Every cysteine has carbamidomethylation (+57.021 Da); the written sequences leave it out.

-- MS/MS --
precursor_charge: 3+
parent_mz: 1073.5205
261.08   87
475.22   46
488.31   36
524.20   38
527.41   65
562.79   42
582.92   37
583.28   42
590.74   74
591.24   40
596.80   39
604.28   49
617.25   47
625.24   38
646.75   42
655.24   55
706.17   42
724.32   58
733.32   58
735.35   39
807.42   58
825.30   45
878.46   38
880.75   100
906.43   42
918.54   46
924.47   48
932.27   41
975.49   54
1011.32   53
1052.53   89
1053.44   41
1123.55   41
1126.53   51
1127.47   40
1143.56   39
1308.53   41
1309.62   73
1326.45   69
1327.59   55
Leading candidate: NNGTHTVTVQAGAGLVADSVAETEYEETINK
Probability: 99%
Mods: none | Share of listed intensity explained: 50% | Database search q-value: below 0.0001 | Protein: Anthranilate synthase component 1 (trpE, Q10Y36) | Position in protein: 467-497 | Species: Trichodesmium erythraeum | Measured neutral mass: 3217.540 Da | Stretches of unproven order: N1-H5, A13-G14, L15-V20, A21-E22, T23-Y25, T28-I29, N30-K31
Annotation:
261.08	y2
475.22	y4
524.20	b5
590.74	b12^2
604.28	y5
625.24	b6
724.32	b7
733.32	y6
825.30	b8
906.43	b9-H2O
924.47	b9
1052.53	b10
1053.44	b10+i
1123.55	b11
1126.53	y9
1127.47	y9+i
1308.53	b14
1326.45	y11
1327.59	y11+i

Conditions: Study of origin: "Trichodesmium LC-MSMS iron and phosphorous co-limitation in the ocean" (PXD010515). Species of origin: Trichodesmium erythraeum IMS101. Digested with trypsin. Instrument = Orbitrap Fusion. Low-resolution MS/MS; allow 0.5 m/z on fragment masses.